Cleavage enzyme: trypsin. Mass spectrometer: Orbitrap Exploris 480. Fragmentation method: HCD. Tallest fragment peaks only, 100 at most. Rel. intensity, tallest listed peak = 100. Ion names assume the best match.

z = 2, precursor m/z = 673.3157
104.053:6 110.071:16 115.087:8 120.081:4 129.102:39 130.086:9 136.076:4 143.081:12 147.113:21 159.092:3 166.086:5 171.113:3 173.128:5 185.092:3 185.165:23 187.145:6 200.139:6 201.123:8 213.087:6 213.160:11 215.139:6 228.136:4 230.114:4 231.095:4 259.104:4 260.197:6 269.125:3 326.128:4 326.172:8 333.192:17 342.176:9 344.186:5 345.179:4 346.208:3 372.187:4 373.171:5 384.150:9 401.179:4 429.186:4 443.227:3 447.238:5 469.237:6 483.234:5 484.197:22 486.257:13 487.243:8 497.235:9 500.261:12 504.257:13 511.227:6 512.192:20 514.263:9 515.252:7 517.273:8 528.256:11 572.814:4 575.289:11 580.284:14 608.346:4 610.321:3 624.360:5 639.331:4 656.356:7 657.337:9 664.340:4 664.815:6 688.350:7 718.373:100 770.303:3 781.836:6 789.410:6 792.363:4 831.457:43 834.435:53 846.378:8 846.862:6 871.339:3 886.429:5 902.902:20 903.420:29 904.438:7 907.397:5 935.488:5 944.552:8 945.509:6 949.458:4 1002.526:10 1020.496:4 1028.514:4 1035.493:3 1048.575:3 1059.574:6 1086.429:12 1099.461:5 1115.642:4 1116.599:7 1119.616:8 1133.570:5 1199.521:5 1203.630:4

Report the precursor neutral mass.
Mass (neutral) 1344.617 Da, computed as (m/z − 1.00728) × 2.

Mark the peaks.
y7 = 834.44 | y1-H2O = 129.10 | a5 = 484.20 | y1 = 147.11 | b5 = 512.19 | imm. H = 110.07 | y10++ = 580.28 | y8++ = 486.26 | b10 = 1086.43 | y1-NH3 = 130.09 | y2 = 260.20 | imm. M = 104.05 | b11 = 1199.52 | imm. F = 120.08 | y9 = 1028.51 | y5 = 608.35

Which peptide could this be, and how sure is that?
ADMGHPESFNLK - very strong, 99%
Likely also present: AASGNIIPSSTGAAK, 2+, precursor 672.86. Ions: b2 = 143.08 | b3 = 230.11 | y4 = 346.21 | b5 = 401.18 | b6 = 514.26 | y8 = 718.37 | y9 = 831.46